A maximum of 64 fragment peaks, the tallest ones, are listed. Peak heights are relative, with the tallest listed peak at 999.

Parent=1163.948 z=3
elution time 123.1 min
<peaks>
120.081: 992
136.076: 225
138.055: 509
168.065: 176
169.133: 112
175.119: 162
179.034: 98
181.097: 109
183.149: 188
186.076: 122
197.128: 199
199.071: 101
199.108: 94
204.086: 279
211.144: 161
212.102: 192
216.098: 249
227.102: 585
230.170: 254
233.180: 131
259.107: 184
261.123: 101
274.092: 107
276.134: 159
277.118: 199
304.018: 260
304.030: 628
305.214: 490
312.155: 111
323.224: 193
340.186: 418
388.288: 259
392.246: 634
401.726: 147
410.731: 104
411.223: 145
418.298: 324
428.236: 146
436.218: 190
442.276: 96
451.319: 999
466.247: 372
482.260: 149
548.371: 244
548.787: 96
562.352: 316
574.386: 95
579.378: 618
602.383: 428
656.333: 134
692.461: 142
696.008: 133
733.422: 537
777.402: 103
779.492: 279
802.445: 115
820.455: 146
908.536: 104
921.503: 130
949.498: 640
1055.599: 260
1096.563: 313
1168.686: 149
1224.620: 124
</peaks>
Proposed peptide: [TMTpro]-SPLMSEFQSQISSNPELAAIFESIQK[TMTpro]
Probability: 99%
Other contenders: none found
Chemical formula: C143[13C]14H251N33[15N]4O49S; Calculated monoisotopic mass: 3488.8358 Da; From protein: Cullin-associated NEDD8-dissociated protein 1 (Cand1, P97536); Location: 1192-1217; Organism: Rattus norvegicus; Neutral mass: 3488.822 Da; Order not fixed by the main ion series: P2-L3, S9-A19
Labelled peaks:
  120.081 immonium F
  183.149 internal PL-CO
  199.108 internal PE-CO
  211.144 internal PL
  212.102 internal NP
  216.098 internal QS
  227.102 internal PE
  259.107 internal EF-H2O
  276.134 internal FQ
  277.118 internal EF
  305.214 intact tag
  340.186 internal PEL
  392.246 b(1)
  411.223 internal PELA
  451.319 y(1)
  482.260 internal PELAA
  562.352 y(2)-NH3
  574.386 a(3)
  579.378 y(2)
  602.383 b(3)
  692.461 y(3)
  733.422 b(4)
  779.492 y(4)
  802.445 b(5)-H2O
  820.455 b(5)
  908.536 y(5)
  921.503 a(6)
  949.498 b(6)
  1055.599 y(6)
  1096.563 b(7)
  1168.686 y(7)
  1224.620 b(8)

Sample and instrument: Sample from Rattus norvegicus. enzyme=trypsin. Instrument = Q Exactive HF; fragmentation = HCD.